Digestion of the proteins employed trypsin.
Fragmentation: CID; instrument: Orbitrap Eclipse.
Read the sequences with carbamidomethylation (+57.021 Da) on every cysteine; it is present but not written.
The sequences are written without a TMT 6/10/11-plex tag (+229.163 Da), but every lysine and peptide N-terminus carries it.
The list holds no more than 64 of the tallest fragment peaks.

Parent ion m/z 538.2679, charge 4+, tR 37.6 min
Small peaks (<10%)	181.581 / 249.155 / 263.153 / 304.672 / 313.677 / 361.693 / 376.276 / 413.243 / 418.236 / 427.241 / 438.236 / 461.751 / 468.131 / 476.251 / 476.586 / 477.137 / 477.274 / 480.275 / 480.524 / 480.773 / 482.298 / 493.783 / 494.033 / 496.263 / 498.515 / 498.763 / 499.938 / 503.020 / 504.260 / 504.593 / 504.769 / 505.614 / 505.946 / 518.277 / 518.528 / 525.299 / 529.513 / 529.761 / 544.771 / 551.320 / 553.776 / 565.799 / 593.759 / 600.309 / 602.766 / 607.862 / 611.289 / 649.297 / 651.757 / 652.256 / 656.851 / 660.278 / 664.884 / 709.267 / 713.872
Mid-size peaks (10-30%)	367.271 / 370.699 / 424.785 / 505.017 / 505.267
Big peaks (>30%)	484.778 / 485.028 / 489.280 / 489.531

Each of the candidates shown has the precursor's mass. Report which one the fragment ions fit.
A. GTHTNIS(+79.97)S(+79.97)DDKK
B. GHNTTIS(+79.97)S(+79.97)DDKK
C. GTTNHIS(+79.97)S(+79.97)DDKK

It is A, GTHTNIS(+79.97)S(+79.97)DDKK. b and y ions matched in the spectrum: 13 for A, 10 for B and 11 for C.

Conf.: 99%
Fragment ions: 376.28 = y1 | 367.27 = y2++ | 424.79 = y3++ | 482.30 = y4++ | 565.80 = y5++ | 649.30 = y6++ | 525.30 = b3 | 263.15 = b3++ | 313.68 = b4++ | 370.70 = b5++ | 427.24 = b6++ | 651.76 = b9++ | 709.27 = b10++ | 600.31 = y6-H3PO4++ | 656.85 = y7-H3PO4++ | 713.87 = y8-H3PO4++ | 304.67 = b4-H2O++ | 361.69 = b5-H2O++ | 418.24 = b6-H2O++ | 461.75 = b7-H3PO4++ | 602.77 = b9-H3PO4++ | 660.28 = b10-H3PO4++ | 652.26 = b9++ iso1